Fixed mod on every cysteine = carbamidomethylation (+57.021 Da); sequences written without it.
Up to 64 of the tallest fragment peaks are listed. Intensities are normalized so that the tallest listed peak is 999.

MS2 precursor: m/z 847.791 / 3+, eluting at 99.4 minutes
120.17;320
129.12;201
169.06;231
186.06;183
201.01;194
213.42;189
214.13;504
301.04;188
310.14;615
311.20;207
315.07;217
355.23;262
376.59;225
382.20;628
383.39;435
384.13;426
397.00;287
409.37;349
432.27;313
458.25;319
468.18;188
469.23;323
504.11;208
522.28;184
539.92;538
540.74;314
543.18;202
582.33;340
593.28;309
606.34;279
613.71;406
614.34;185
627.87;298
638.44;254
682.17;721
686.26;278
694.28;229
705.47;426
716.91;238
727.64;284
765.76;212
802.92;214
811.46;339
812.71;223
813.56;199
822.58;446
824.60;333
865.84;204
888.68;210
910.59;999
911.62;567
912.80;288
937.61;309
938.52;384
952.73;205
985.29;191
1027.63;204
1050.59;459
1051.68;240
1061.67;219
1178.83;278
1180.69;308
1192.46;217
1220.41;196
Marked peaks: {"y2": 310.14, "y3": 409.37, "y4": 522.28, "y7": 822.58, "y8": 937.61, "y8^2+": 469.23, "y9": 1050.59, "y16^2+": 865.84, "b2": 214.13, "b4": 384.13, "b8": 811.46, "b9": 910.59, "b11^2+": 539.92, "b14^2+": 682.17, "b16^2+": 802.92, "y1-H2O": 129.12, "b11-NH3": 1061.67, "a2": 186.06, "b9 isotope": 911.62, "y9 isotope": 1051.68}
Possible sequences:
1. (+43.01)-AVIGALKDVPAVNAEIDGQDLVYK 0.80
2. none of these 0.20
Precursor neutral mass: 2540.351 Da

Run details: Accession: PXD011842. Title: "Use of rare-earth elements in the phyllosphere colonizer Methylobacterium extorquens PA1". This sample is of Methylorubrum extorquens PA1 origin. Sample details: strain: PA1; material: bacterial cells. The proteins had been digested by trypsin. Instrument: Orbitrap Fusion, HCD. Fragments were measured at unit resolution, so match them within 0.5 m/z.